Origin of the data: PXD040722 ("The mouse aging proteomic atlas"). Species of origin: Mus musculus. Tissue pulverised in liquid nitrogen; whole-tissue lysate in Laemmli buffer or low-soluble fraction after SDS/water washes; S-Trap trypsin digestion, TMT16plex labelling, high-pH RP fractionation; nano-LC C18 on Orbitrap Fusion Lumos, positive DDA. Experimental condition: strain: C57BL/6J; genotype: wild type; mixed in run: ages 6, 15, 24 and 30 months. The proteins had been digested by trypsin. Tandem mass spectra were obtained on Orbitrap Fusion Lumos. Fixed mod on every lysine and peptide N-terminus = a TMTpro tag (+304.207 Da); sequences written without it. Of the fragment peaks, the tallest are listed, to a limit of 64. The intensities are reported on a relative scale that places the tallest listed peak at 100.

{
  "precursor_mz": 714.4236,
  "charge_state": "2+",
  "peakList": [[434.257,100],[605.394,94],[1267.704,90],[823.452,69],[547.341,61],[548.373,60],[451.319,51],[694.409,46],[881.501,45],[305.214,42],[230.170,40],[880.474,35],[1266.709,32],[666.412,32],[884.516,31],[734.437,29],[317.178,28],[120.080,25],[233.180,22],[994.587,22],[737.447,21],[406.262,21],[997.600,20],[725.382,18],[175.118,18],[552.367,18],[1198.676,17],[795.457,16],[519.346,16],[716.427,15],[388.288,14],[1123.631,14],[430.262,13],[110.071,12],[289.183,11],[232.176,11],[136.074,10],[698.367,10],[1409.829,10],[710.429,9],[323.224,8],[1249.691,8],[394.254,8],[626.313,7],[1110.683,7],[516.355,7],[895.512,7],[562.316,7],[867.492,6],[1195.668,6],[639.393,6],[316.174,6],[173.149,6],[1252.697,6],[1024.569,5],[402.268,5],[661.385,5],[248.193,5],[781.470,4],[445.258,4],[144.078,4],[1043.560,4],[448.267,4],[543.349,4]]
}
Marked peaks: {"451.319": "y(1)", "548.373": "y(2)", "605.394": "y(3)", "734.437": "y(4)", "881.501": "y(5)", "994.587": "y(6)", "434.257": "b(1)", "547.341": "b(2)", "694.409": "b(3)", "823.452": "b(4)", "880.474": "b(5)", "716.427": "y(4)-18", "406.262": "a(1)", "519.346": "a(2)", "666.412": "a(3)", "795.457": "a(4)", "120.080": "immonium F", "305.214": "tag ion"}
Rank 1: EIFEGPK
Confidence: confident
Could also be: none in contention
Modified residues: only the fixed ones; Calculated monoisotopic mass: 1426.8317 Da; Precursor error: +0.7 ppm; Matched intensity: 56%; Bonds covered: 6 of 6; Source protein: Myomesin-1 (Myom1, Q62234); Location: 1265-1271; Precursor neutral mass: 1426.833 Da